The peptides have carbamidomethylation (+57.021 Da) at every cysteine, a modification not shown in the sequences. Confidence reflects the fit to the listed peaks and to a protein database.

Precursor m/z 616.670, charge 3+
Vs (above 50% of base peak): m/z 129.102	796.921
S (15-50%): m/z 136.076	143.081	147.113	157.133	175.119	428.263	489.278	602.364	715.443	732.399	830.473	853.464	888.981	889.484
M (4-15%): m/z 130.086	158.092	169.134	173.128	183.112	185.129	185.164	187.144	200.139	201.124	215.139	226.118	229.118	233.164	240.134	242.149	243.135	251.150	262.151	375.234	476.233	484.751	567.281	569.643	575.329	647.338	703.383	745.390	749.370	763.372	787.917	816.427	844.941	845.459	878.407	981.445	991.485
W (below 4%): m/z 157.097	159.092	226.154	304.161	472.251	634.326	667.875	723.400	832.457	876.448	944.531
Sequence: AAIEERYGKDLLNLSR (confident, 99%)
Theoretical neutral mass: 1846.9901 Da | Intensity explained: 57% | Source protein: Proline-serine-threonine phosphatase-interacting protein 2 (PSTPIP2, Q9H939) | Position in protein: 46-61 | Species: Homo sapiens | Stretches of unproven order: R6-K9
Identified fragments: 136.076 -> imm(Y), 143.081 -> b2, 157.133 -> int. AI-CO, 158.092 -> y1-NH3, 173.128 -> int. LS-CO, 175.119 -> y1, 183.112 -> int. LS-H2O, 185.129 -> int. AI, 201.124 -> int. LS, 215.139 -> int. IE-CO, 229.118 -> int. DL, 243.135 -> int. IE, 262.151 -> y2, 375.234 -> y3, 472.251 -> y4-NH3, 489.278 -> y4, 567.281 -> b10²⁺, 602.364 -> y5, 667.875 -> y11²⁺, 715.443 -> y6, 723.400 -> y12-H2O²⁺, 732.399 -> y12²⁺, 787.917 -> y13-H2O²⁺, 796.921 -> y13²⁺, 830.473 -> y7, 853.464 -> y14²⁺, 888.981 -> y15²⁺, 889.484 -> y15²⁺ 13C

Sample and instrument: Species: Homo sapiens. Recorded for this sample: clinical group: rheumatoid arthritis; material: CD14+ monocytes; method: LC-MS/MS Q Exactive. The proteins had been digested by trypsin. Spectra were acquired by HCD fragmentation.